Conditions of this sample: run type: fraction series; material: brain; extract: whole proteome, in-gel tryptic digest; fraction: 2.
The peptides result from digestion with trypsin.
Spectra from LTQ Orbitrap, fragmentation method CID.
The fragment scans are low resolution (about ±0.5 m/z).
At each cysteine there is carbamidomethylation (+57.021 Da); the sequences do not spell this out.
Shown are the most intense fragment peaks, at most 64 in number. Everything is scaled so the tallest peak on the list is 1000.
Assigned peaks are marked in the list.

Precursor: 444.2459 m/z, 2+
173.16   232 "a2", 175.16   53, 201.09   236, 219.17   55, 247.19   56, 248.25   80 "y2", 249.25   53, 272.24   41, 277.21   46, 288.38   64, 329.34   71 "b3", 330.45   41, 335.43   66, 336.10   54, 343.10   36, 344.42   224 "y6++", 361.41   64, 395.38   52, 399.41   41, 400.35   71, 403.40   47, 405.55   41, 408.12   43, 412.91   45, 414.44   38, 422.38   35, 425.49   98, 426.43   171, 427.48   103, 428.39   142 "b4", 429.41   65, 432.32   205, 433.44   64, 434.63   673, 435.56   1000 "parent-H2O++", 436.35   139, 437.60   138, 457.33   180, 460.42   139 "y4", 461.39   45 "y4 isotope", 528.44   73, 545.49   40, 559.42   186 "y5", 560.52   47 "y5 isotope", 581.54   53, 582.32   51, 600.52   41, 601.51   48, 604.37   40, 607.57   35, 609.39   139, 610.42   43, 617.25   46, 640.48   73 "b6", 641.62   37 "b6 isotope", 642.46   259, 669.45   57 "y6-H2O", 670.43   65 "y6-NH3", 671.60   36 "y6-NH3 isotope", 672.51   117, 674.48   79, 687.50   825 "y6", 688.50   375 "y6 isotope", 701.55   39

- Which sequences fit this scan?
  TVQVPDTK (85%)

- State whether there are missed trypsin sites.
  No missed cleavages.

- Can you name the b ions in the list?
  b3, b4 and b6.

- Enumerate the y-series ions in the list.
  y2, y4, y5 and y6.

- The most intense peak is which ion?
  For m/z 435.56, the assignment is parent-H2O++: the whole peptide after loss of water.